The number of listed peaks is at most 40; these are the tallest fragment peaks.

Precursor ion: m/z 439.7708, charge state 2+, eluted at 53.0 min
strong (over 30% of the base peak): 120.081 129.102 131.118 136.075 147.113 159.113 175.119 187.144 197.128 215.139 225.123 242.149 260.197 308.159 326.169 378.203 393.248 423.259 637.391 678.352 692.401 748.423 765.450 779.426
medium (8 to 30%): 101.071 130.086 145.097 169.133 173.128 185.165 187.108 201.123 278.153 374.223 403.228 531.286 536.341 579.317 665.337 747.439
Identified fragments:
- 101.07: imm. Q
- 129.10: y1-H2O
- 130.09: y1-NH3
- 136.08: imm. Y
- 147.11: y1
- 187.14: internal TL-CO
- 197.13: internal TL-H2O
- 215.14: internal TL
- 225.12: b2-NH3
- 242.15: b2
- 260.20: y2
- 326.17: b3-NH3
- 374.22: y6-H2O^2
- 378.20: internal TLY
- 423.26: y3
- 536.34: y4
- 637.39: y5
- 747.44: y6-H2O
- 748.42: y6-NH3
- 765.45: y6
First choice: LQTLYIK (confidence 99%)
Calculated mass: 877.5273 Da | Source protein: Leucine-rich repeat-containing N-terminal plant-type domain-containing protein (AXG93_3235s1060, A0A176WNX8) | Precursor neutral mass: 877.527 Da

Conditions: Sample source (organism): Marchantia polymorpha. Recorded for this sample: run type: fraction series; material: thallus with rhizoids; pooled conditions: Tak-1, Tak-2, Mpfer-1, Mpmri-1; extract: strong cation exchange fractionation; fraction: SCX fraction 6. The peptides result from digestion with trypsin. For these measurements the instrument was Q Exactive Plus and fragmentation was done by HCD.